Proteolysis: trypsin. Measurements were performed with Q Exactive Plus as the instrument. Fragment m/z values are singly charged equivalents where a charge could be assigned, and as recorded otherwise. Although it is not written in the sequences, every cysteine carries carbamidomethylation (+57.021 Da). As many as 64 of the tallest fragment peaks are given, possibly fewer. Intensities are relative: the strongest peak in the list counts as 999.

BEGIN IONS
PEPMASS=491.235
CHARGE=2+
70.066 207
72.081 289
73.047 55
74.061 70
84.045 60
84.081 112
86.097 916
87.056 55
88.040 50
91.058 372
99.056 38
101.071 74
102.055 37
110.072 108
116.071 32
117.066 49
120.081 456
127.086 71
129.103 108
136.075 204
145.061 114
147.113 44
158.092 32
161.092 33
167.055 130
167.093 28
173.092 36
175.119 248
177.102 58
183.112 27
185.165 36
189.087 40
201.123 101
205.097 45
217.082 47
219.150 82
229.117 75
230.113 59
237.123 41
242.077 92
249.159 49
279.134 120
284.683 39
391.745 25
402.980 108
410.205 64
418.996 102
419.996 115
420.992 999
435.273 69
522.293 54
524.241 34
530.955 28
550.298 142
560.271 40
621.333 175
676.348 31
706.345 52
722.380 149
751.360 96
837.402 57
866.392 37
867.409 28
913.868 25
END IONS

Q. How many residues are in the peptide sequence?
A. The peptide has 9 residues.

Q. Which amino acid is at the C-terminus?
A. R, that is, arginine.

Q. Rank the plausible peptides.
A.
1) GSDTADFLR (prob. 99%)

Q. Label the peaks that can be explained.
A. imm(T) = 74.061; imm(L/I) = 86.097; imm(D) = 88.040; a2 = 117.066; imm(F) = 120.081; b2 = 145.061; y1-NH3 = 158.092; y1 = 175.119; b3-H2O = 242.077; y7-H2O^2 = 410.205; y3 = 435.273; y4 = 550.298; y5 = 621.333; y6 = 722.380; y7 = 837.402

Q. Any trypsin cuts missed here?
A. Missed cleavages: none.

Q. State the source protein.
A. Triacylglycerol lipase (lip, P26876), residues 137 to 145.

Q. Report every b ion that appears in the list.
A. b2.